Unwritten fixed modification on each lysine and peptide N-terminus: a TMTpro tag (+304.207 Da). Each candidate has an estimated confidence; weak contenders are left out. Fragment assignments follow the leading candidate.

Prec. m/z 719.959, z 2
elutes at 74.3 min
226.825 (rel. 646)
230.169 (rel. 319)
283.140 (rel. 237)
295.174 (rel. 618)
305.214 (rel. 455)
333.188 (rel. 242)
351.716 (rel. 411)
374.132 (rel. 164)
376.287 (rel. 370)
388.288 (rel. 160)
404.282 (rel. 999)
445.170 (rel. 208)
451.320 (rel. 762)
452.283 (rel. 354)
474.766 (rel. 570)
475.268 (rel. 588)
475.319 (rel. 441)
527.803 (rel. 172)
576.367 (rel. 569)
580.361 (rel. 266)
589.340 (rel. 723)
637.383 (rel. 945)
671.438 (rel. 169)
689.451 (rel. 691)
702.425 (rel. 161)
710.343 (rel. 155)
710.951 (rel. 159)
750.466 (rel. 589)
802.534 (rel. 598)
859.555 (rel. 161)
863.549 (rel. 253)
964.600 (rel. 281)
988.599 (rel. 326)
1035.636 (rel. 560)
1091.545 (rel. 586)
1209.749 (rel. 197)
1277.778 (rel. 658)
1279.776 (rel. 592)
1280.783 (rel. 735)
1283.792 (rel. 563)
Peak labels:
451.320: y1
580.361: y2
637.383: y3
750.466: y4
863.549: y5
964.600: y6
1035.636: y7
404.282: b1
475.319: b2
576.367: b3
689.451: b4
802.534: b5
859.555: b6
988.599: b7
671.438: b4-H2O
376.287: a1
710.951: prec-H2O(2+)
305.214: intact tag
Hits:
  VATLLGEK | near certain, 99%
Modifications: only the fixed ones
Formula: C53[13C]14H117N11[15N]4O18
Calculated monoisotopic mass: 1437.9052 Da
Share of listed intensity explained: 49%
Cleavages seen: 7 of 7
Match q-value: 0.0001
Source protein: Soluble lytic murein transglycosylase (Bd2711, Q6MJQ8)
Precursor neutral mass: 1437.903 Da
Probable co-eluting peptide: FHLYTVPGQVVYDASR (3+, m/z 719.39): y3 333.188, b2 589.340, b3 702.425, y6 710.343, y10 1091.545

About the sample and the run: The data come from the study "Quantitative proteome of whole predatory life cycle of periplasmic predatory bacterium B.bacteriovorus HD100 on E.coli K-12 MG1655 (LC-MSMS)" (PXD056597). Species sampled: Bdellovibrio bacteriovorus HD100. The sample was digested using trypsin. Spectra from Orbitrap Fusion Lumos.